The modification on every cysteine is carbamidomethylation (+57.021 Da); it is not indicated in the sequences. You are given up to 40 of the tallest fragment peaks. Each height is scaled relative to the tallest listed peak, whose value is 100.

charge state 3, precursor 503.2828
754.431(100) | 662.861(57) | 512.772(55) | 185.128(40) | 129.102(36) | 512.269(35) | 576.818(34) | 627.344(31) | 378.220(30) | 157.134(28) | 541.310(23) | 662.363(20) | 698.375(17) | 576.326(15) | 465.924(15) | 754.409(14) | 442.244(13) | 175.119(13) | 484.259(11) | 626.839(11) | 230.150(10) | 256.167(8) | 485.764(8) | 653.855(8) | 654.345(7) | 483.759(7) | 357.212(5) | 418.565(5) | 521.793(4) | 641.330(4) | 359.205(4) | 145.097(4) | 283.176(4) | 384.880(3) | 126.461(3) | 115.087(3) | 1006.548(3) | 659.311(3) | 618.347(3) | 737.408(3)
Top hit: LAATKGPDGRPTPAR
Certainty: secure
Modified residues: none | Chemical formula: C64H110N22O20 | Precursor error: -0.1 ppm | Matched intensity: 49% | Cleavages seen: 8 of 14 | Observed mass: 1506.827 Da | Residues whose order the peaks leave open: L1-A2, P7-D8, G9-R10, P11-A14
Matched peaks: 175.119: y_1 +R, 541.310: y_5, 754.431: y_7 +GR, 483.759: y_9^2 +PD, 512.269: y_10^2 +G, 576.326: y_11^2 +K, 626.839: y_12^2 +T, 662.363: y_13^2 +A, 185.128: b_2 +LA, 256.167: b_3 +A, 357.212: b_4 +T, 754.409: b_8, 737.408: y_7-17, 653.855: y_13-17^2, 157.134: a_2, 230.150: internal TK, 283.176: internal KGP

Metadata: Sampled organism(s): Sordaria macrospora. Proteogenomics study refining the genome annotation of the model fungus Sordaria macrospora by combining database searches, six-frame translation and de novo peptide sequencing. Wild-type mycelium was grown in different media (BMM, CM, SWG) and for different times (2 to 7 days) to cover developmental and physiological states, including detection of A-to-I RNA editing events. Conditions of this sample: strain: R19027 (wild type); genotype: wild type; genome: PRJNA391581; material: mycelium; time: 7 days; medium: BMM liquid medium; method: trypsin digestion, pH 8. The digest was prepared with trypsin.